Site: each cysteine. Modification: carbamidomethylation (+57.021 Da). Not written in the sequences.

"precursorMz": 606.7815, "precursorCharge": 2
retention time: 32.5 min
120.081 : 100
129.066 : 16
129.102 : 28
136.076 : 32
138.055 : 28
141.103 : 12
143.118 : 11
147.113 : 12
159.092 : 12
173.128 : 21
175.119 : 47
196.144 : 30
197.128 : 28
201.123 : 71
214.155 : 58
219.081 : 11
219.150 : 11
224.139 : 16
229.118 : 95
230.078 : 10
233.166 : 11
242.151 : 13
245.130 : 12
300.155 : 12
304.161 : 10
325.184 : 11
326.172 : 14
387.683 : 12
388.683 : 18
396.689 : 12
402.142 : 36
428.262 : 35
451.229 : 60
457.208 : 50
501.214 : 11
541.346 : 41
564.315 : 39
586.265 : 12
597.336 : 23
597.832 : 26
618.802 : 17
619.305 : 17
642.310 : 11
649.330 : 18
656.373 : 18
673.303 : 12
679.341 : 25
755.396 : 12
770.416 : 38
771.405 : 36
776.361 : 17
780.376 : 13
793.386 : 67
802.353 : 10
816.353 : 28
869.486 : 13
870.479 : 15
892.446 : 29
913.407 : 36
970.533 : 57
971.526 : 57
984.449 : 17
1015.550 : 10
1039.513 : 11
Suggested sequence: VEAPSLDVHMD
Match probability: 99%
Also possible: none
Explained intensity: 22% | Bonds covered: 5 of 10 | Protein's organism: Homo sapiens | Order not shown by the fragments: V1-E2, S5-D7, H9-D11
Marked peaks: b2 at 229.12, a2 at 201.12, y8^2 at 457.21, y3 at 402.14, y8 at 913.41, y7 at 816.35, int. PSLDVH at 649.33, y9 at 984.45, b3 at 300.16, y4 at 501.21

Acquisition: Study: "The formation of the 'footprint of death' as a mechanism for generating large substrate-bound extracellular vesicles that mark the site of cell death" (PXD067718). The sample analysed here came from Homo sapiens. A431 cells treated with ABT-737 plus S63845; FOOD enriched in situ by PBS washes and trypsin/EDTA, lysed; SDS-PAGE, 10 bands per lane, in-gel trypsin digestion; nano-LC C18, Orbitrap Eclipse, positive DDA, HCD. Experimental condition: strain: A431; treatment: BH3-mimetic cocktail (ABT-737 plus S63845); dose: 2.5 µM ABT-737, 0.5 µM S63845. The peptides result from digestion with trypsin. Fragment spectra were generated by HCD and measured on Orbitrap Eclipse.